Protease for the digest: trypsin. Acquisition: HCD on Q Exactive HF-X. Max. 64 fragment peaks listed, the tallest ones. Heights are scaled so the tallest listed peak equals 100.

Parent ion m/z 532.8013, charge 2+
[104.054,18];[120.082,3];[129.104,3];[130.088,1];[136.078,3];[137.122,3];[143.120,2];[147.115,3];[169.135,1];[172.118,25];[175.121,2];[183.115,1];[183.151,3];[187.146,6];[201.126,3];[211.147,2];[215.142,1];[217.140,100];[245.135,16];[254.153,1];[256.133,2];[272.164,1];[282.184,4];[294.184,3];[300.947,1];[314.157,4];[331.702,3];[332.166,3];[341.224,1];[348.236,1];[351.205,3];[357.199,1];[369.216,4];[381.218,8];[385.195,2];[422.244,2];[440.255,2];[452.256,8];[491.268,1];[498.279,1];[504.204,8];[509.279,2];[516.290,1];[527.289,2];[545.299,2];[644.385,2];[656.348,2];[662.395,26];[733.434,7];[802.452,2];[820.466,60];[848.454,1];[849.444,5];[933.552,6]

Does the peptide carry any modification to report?
No.

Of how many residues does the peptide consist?
Residues: 10.

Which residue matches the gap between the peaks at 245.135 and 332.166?
Delta = 87.031; match: serine (S) (residue mass 87.032).

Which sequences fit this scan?
MISAPIASFK (99%)

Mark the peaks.
y1 at 147.115; y2 at 294.184; y3 at 381.218; y4 at 452.256; y6 at 662.395; y6²⁺ at 331.702; y7 at 733.434; y8 at 820.466; y9 at 933.552; b2 at 245.135; b3 at 332.166; y1-H2O at 129.104; y1-NH3 at 130.088; y6-H2O at 644.385; y8-H2O at 802.452; b3-H2O at 314.157; b4-H2O at 385.195; a2 at 217.140; internal-IS-H2O at 183.115; internal-PI-CO at 183.151; internal-IS at 201.126; internal-PI at 211.147; internal-ISA-H2O at 254.153; internal-SAP at 256.133; internal-ISA at 272.164; internal-API at 282.184; internal-ISAP at 369.216; internal-PIASF at 516.290; imm(M) at 104.054; imm(F) at 120.082